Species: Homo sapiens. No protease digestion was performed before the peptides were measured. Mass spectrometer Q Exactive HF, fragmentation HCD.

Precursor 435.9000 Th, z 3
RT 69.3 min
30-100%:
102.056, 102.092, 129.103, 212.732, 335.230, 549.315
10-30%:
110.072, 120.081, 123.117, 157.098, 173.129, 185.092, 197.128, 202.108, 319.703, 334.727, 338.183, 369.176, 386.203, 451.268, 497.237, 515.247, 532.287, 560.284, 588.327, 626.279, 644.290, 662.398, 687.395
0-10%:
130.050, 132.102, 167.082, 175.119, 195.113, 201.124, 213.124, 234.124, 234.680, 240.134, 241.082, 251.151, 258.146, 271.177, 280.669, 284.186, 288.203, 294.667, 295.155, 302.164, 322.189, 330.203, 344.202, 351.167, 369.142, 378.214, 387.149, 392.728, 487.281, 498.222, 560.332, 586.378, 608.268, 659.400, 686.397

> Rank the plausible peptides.
KEQEEINFRL (99%)

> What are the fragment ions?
[(102.06, "immonium E"), (120.08, "immonium F"), (132.10, "y1"), (185.09, "b3-NH3²⁺"), (240.13, "b2-H2O"), (258.15, "b2"), (271.18, "y2-NH3"), (288.20, "y2"), (369.14, "int EQE-H2O"), (369.18, "b3-NH3"), (386.20, "b3"), (387.15, "int EQE"), (497.24, "b4-H2O"), (498.22, "b4-NH3"), (515.25, "b4"), (532.29, "y4-NH3"), (549.32, "y4"), (626.28, "b5-H2O"), (644.29, "b5"), (662.40, "y5")]

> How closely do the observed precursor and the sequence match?
The calculated m/z equals 435.8981; accordingly, the error equals +4.4 ppm.

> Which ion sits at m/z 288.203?
m/z 288.203 is labelled y2, which refers to the last 2 residues (RL), charge 1+.

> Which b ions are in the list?
b2, b3, b4 and b5.

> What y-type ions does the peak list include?
y1, y2, y4 and y5.